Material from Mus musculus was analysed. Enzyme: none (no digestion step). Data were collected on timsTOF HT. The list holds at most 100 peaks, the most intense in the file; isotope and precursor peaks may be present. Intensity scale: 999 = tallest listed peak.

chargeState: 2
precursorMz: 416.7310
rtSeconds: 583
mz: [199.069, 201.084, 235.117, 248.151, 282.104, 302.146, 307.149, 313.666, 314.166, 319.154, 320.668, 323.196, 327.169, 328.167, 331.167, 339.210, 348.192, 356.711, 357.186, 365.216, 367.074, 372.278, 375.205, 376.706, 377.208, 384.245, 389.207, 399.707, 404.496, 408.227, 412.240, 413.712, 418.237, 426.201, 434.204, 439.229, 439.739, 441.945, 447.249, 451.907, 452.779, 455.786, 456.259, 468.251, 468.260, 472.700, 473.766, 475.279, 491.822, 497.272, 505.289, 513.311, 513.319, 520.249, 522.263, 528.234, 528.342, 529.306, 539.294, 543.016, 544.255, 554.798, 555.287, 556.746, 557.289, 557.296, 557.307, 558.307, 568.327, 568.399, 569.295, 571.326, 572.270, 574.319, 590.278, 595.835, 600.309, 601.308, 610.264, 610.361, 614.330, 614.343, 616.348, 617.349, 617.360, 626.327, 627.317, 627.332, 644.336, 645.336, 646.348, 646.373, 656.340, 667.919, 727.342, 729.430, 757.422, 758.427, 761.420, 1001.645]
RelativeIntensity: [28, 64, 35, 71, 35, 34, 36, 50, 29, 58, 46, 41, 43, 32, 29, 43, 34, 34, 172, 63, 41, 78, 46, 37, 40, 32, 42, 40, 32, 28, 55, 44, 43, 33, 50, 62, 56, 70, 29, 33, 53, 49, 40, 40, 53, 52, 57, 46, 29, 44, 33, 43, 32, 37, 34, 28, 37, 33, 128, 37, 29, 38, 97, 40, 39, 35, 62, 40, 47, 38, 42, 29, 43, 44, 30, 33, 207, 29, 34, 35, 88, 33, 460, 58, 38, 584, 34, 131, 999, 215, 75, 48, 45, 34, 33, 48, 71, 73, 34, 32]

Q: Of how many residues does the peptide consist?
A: It contains 8 residues.

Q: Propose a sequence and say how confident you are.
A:
  AERVTSLG (confidence 99%)

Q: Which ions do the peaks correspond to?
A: 201.084 = b2 | 313.666 = b6-H2O²⁺ | 314.166 = b6-H2O²⁺ M+1 | 357.186 = b3 | 377.208 = y4 | 439.229 = b4-NH3 | 456.259 = b4 | 539.294 = b5-H2O | 557.307 = b5 | 558.307 = b5 M+1 | 626.327 = b6-H2O | 627.317 = b6-NH3 | 627.332 = b6-H2O M+1 | 644.336 = b6 | 645.336 = b6 M+1 | 729.430 = a7 | 757.422 = b7 | 761.420 = y7